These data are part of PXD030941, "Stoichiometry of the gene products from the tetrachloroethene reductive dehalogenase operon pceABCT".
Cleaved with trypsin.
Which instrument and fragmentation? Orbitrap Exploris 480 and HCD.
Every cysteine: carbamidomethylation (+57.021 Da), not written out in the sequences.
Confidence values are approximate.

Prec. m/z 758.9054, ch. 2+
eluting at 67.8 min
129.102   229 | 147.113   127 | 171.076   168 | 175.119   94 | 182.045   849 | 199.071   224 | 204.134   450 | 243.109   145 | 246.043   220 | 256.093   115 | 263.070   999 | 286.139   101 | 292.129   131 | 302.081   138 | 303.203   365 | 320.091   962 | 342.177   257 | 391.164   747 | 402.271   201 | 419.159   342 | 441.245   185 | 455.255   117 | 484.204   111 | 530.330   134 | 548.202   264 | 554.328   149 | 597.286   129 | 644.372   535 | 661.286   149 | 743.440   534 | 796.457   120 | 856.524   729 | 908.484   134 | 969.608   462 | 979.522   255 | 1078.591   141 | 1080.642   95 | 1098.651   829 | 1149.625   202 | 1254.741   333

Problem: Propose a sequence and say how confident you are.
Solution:
1. DM[+15.9949]GVEILVNQVVGK	0.99

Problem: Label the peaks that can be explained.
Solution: y1-H2O (129.102); y1 (147.113); b2-CH4SO (199.071); y2 (204.134); internal NQ (243.109); b3-CH4SO (256.093); b2 (263.070); internal GVE (286.139); b3-H2O (302.081); y3 (303.203); b3 (320.091); internal VNQ (342.177); a4 (391.164); y4 (402.271); b4 (419.159); internal VNQV (441.245); b5-CH4SO (484.204); y5 (530.330); b5 (548.202); b6-CH4SO (597.286); y6 (644.372); b6 (661.286); y7 (743.440); y8 (856.524); y9 (969.608); y10-H2O (1080.642); y10 (1098.651); y12 (1254.741)

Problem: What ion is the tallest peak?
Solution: m/z 263.070 is due to b2, that is, the first 2 residues (DM), charge 1+.